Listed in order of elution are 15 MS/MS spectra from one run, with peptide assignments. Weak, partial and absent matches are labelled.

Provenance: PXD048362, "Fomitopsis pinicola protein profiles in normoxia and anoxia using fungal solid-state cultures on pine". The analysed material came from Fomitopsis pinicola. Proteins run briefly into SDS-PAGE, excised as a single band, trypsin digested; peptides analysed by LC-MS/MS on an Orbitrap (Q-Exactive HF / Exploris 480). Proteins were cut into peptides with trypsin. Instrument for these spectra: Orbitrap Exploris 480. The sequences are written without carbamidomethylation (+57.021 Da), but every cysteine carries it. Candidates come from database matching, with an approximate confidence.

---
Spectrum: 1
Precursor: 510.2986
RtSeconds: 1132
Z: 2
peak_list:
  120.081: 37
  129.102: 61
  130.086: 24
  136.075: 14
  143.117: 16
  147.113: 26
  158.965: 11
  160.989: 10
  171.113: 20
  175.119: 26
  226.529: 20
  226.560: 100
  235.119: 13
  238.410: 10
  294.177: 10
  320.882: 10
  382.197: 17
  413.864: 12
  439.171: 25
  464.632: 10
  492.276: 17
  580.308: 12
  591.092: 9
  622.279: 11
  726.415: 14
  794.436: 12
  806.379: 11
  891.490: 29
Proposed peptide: KPTQASIFK (0.90)
Calculated mass: 1018.5811 Da
Precursor error: +1.5 ppm
Explained peaks:
| m/z | ion |
|---|---|
| 129.102 | y1-18 |
| 120.081 | immonium F |
| 891.490 | y8 |
| 147.113 | y1 |
| 130.086 | y1-17 |
| 726.415 | b7 |
| 794.436 | y7 |
| 294.177 | y2 |

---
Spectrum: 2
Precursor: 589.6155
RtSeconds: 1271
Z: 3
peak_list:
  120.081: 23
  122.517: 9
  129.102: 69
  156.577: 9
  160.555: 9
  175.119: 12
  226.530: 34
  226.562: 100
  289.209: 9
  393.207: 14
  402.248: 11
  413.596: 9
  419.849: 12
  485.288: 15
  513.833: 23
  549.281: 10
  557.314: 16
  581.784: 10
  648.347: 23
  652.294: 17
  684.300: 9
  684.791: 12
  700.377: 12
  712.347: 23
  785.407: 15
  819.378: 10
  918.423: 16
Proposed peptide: KTGICGSDVHYM[Oxidation]VAGR (0.90)
Calculated mass: 1765.8240 Da
Precursor error: +0.4 ppm
Explained peaks:
| m/z | ion |
|---|---|
| 712.347 | y6 |
| 648.347 | y6-64 |
| 652.294 | y12-64^2 |
| 918.423 | b9 |
| 485.288 | y5-64 |
| 785.407 | y7-64 |
| 175.119 | y1 |
| 402.248 | y4 |
| 819.378 | b8 |
| 549.281 | y5 |
| 684.300 | y12^2 |

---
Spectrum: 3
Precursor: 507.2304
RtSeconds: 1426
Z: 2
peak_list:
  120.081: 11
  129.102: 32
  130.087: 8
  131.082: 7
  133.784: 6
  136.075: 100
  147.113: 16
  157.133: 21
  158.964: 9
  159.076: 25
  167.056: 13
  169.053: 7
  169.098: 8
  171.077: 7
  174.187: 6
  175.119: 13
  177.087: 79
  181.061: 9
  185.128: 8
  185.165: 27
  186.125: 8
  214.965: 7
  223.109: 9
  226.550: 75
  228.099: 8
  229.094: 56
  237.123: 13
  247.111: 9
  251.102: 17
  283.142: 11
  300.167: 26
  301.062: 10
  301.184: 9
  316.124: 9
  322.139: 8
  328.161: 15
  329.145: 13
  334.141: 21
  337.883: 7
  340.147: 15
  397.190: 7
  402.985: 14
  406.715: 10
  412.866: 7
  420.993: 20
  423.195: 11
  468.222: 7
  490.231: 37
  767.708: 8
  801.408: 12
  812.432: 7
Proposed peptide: GGNVSASTYSA (0.80)
Explained peaks:
| m/z | ion |
|---|---|
| 136.075 | immonium Y |
| 177.087 | y2 |
| 229.094 | b3 |
| 300.167 | a4 |
| 159.076 | y2-18 |
| 340.147 | y3 |
| 328.161 | b4 |
| 423.195 | y4-18 |
| 322.139 | y3-18 |
| 397.190 | b5-18 |
| 468.222 | b6-18 |

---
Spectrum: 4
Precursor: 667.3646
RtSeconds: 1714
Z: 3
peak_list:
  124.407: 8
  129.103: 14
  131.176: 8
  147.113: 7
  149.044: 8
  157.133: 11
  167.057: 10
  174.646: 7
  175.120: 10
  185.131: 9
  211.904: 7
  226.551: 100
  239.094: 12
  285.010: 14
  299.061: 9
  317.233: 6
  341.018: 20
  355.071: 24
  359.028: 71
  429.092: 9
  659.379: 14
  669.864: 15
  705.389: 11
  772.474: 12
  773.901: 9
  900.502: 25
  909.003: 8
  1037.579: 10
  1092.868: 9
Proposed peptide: ALQAAHAAQTHQLTQALAR (0.90)
Calculated mass: 1999.0712 Da
Precursor error: +0.4 ppm
Explained peaks:
| m/z | ion |
|---|---|
| 659.379 | y6 |
| 772.474 | y7 |
| 157.133 | a2 |
| 1037.579 | y9 |
| 175.120 | y1 |
| 185.131 | b2 |

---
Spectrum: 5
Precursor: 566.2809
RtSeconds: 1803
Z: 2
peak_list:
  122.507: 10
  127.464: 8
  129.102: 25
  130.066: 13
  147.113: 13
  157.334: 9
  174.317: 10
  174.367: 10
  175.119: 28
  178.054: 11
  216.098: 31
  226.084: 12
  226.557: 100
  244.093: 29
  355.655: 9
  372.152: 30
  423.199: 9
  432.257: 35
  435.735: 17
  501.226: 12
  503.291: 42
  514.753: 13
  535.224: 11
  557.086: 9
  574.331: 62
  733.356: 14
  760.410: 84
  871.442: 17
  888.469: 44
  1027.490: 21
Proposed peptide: no peptide assigned

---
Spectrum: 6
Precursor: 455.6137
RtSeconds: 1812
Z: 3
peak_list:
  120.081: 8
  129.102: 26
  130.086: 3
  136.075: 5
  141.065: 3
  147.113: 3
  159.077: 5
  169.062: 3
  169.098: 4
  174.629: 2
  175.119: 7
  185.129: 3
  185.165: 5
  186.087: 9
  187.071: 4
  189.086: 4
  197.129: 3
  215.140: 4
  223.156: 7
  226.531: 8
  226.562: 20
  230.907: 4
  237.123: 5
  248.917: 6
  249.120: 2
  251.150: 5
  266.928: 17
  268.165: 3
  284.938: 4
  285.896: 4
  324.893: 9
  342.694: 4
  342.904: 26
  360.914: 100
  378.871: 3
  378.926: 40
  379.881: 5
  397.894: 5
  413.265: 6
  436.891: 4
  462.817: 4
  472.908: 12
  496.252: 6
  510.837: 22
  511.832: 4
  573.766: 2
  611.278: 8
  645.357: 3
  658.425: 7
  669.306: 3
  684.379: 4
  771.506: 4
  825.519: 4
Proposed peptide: GQVIAAPGSIKPVK (0.35)
Explained peaks:
| m/z | ion |
|---|---|
| 129.102 | y1-18 |
| 186.087 | b2 |
| 413.265 | y8^2 |
| 825.519 | y8 |
| 169.062 | b2-17 |
| 130.086 | y1-17 |
| 147.113 | y1 |

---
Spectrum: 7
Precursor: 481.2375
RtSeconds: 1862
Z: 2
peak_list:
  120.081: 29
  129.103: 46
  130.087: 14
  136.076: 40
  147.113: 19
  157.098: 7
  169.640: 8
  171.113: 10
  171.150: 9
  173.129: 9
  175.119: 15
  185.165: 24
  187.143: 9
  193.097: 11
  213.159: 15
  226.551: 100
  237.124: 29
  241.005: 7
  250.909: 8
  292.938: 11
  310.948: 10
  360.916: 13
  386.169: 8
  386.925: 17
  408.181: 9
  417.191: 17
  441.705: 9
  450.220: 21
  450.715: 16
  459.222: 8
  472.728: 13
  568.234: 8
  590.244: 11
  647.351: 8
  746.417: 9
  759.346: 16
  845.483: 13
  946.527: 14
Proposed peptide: unknown

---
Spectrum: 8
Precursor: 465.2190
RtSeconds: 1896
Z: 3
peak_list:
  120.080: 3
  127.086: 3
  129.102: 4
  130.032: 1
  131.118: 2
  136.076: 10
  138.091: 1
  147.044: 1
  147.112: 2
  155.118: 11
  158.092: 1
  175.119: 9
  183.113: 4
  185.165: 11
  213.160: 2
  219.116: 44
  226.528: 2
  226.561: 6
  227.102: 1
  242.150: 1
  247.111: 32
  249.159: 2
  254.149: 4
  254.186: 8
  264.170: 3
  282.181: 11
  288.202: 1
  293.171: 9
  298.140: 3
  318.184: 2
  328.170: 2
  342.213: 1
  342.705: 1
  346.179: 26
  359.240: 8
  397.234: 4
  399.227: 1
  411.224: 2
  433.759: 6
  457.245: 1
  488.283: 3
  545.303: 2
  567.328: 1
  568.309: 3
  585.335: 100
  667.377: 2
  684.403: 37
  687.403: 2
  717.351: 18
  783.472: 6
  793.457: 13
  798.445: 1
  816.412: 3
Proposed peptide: unassigned
Seems to contain ions of: M[Oxidation]VVPEALR (2+, m/z 465.76): y1 175.119, b2 247.111, y2 288.202, b3 346.179, y3 359.240, y4 488.283, y5 585.335, y6 684.403, y7 783.472

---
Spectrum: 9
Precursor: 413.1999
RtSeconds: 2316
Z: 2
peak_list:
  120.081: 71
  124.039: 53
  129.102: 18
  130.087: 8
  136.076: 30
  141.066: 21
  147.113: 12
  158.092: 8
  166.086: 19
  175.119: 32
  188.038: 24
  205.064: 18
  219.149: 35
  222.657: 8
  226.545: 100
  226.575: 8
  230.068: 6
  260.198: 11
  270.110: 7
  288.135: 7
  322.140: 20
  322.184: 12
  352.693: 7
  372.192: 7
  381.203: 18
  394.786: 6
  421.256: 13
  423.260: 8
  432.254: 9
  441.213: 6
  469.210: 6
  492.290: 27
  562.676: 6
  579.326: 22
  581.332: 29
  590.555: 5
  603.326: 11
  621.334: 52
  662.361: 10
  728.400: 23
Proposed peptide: GM[Oxidation]EAVFR (0.95)
Calculated mass: 824.3851 Da
Precursor error: +0.2 ppm
Explained peaks:
| m/z | ion |
|---|---|
| 120.081 | immonium F |
| 621.334 | y5 |
| 175.119 | y1 |
| 492.290 | y4 |
| 141.066 | b2-64 |
| 205.064 | b2 |
| 381.203 | precursor-64^2 |
| 421.256 | y3 |
| 322.184 | y2 |
| 603.326 | y5-18 |
| 158.092 | y1-17 |
| 270.110 | b3-64 |

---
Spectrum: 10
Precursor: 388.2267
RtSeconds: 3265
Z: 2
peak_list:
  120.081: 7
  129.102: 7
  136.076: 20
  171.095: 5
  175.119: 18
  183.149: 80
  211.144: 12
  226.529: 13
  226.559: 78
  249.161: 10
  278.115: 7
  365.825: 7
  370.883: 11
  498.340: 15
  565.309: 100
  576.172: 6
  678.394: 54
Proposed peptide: not identified

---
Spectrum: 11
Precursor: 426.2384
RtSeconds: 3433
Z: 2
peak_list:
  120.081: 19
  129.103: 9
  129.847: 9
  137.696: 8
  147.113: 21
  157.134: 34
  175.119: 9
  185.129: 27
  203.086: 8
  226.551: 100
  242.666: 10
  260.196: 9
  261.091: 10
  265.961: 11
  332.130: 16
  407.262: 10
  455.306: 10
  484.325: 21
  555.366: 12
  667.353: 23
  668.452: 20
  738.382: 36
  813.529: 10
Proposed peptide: IAMEFLK (0.90)
Calculated mass: 850.4623 Da
Precursor error: -0.0 ppm
Explained peaks:
| m/z | ion |
|---|---|
| 738.382 | y6 |
| 157.134 | a2 |
| 185.129 | b2 |
| 667.353 | y5 |
| 147.113 | y1 |
| 120.081 | immonium F |
| 332.130 | internal AME |
| 407.262 | y3 |
| 261.091 | internal ME |
| 260.196 | y2 |
| 129.103 | y1-18 |
| 203.086 | internal AM |

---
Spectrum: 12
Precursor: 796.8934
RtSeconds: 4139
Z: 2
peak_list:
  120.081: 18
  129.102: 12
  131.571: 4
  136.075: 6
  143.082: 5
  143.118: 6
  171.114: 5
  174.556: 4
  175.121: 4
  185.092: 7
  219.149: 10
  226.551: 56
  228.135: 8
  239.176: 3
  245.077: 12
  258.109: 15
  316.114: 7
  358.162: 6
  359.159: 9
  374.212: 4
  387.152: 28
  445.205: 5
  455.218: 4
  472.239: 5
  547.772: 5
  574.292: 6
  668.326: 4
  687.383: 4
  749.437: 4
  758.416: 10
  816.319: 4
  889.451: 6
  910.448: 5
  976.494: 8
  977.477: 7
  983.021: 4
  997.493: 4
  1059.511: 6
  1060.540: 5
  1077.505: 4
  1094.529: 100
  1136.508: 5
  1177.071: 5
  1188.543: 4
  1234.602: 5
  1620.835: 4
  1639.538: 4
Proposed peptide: GLGLEM[Oxidation]SMALAEAGAR (0.90)
Calculated mass: 1591.7698 Da
Precursor error: +1.5 ppm
Explained peaks:
| m/z | ion |
|---|---|
| 758.416 | y8 |
| 228.135 | b3 |
| 976.494 | y10 |
| 574.292 | y6 |
| 889.451 | y9 |
| 143.118 | a2 |
| 171.114 | b2 |
| 175.121 | y1 |
| 687.383 | y7 |
| 374.212 | y4 |
Looks chimeric with: AADEIPSIEQYAMR (2+, m/z 797.38): b2 143.082, b3 258.109, b4 387.152, y7 910.448, y9 1094.529

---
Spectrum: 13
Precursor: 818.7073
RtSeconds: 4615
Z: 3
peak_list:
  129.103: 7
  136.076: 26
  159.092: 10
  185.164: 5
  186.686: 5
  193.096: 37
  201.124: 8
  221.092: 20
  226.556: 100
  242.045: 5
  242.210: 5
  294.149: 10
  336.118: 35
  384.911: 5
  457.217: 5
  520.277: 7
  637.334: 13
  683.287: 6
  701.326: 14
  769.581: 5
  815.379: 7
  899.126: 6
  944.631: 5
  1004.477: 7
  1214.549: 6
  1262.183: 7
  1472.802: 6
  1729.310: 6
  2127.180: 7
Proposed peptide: GYDIVQDEAGKNWYNPFYM[Oxidation]K (0.90)
Calculated mass: 2453.0998 Da
Precursor error: +0.1 ppm
Explained peaks:
| m/z | ion |
|---|---|
| 193.096 | a2 |
| 336.118 | b3 |
| 136.076 | immonium Y |
| 221.092 | b2 |
| 701.326 | y5 |
| 637.334 | y5-64 |
| 159.092 | immonium W |
| 294.149 | y2 |
| 129.103 | y1-18 |
| 815.379 | y6 |
| 457.217 | y3 |

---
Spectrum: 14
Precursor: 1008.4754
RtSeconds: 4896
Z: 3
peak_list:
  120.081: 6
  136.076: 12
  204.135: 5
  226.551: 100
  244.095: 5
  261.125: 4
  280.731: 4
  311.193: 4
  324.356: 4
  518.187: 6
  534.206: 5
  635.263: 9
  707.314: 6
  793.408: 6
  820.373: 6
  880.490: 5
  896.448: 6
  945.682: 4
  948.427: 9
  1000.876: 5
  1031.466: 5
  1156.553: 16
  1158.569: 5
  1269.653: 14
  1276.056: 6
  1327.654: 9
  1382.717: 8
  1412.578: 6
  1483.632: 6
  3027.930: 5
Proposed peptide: YAYDHGIQTFDTANVYSNGLSEIM[Oxidation]LGK (0.60)
Explained peaks:
| m/z | ion |
|---|---|
| 136.076 | immonium Y |
| 948.427 | b8 |
| 1327.654 | y12 |
| 1483.632 | b13 |
| 793.408 | y7 |
| 120.081 | immonium F |
| 820.373 | b7 |
| 1031.466 | b9-18 |
| 204.135 | y2 |

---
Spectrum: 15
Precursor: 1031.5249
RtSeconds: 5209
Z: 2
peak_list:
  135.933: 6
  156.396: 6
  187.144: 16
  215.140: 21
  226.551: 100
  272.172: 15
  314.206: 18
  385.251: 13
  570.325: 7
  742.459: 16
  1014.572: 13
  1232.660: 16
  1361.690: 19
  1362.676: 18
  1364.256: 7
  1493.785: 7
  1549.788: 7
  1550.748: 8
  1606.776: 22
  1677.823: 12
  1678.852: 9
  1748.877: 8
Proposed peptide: TIVAAGGMESMSNAPFLLPR (0.99)
Calculated mass: 2061.0387 Da
Precursor error: -1.7 ppm
Explained peaks:
| m/z | ion |
|---|---|
| 1606.776 | y15 |
| 215.140 | b2 |
| 1361.690 | y12 |
| 314.206 | b3 |
| 187.144 | a2 |
| 742.459 | y6 |
| 1232.660 | y11 |
| 272.172 | y2 |
| 385.251 | b4 |
| 1014.572 | y9 |
| 1677.823 | b17 |
| 1748.877 | y17 |
| 570.325 | b7 |